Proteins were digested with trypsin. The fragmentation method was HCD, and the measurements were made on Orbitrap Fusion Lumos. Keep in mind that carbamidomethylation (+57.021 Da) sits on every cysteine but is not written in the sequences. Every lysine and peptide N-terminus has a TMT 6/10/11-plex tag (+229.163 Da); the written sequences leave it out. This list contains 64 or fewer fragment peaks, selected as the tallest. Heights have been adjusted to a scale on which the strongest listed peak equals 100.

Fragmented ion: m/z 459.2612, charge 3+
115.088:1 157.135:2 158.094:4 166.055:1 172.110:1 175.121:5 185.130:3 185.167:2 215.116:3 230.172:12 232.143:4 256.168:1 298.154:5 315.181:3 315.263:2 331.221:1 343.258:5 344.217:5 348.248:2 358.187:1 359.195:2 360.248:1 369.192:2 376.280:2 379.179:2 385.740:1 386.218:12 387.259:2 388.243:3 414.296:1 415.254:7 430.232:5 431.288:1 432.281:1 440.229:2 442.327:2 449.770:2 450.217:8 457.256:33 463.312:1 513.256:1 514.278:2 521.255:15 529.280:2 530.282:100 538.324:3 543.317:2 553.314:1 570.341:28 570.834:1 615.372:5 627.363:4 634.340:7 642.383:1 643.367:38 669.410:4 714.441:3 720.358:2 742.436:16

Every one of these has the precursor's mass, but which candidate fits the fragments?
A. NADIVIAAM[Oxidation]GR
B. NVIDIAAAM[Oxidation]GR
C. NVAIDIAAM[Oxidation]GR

Pick A, NADIVIAAM[Oxidation]GR. The matched b and y ions number 11 for A, 6 for B and 8 for C.

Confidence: very high, 99%
Matched peaks: 157.135 [internal IA-CO]; 158.094 [y_1-NH3]; 175.121 [y_1]; 185.130 [internal IA]; 215.116 [y_2-NH3]; 230.172 [whole tag]; 232.143 [y_2]; 256.168 [internal IAA]; 315.181 [y_3-CH4SO]; 344.217 [b_1]; 379.179 [y_3]; 386.218 [y_4-CH4SO]; 387.259 [a_2]; 415.254 [b_2]; 450.217 [y_4]; 457.256 [y_5-CH4SO]; 513.256 [b_3-NH3]; 521.255 [y_5]; 530.282 [b_3]; 570.341 [y_6-CH4SO]; 615.372 [a_4]; 634.340 [y_6]; 643.367 [b_4]; 669.410 [y_7-CH4SO]; 714.441 [a_5]; 742.436 [b_5]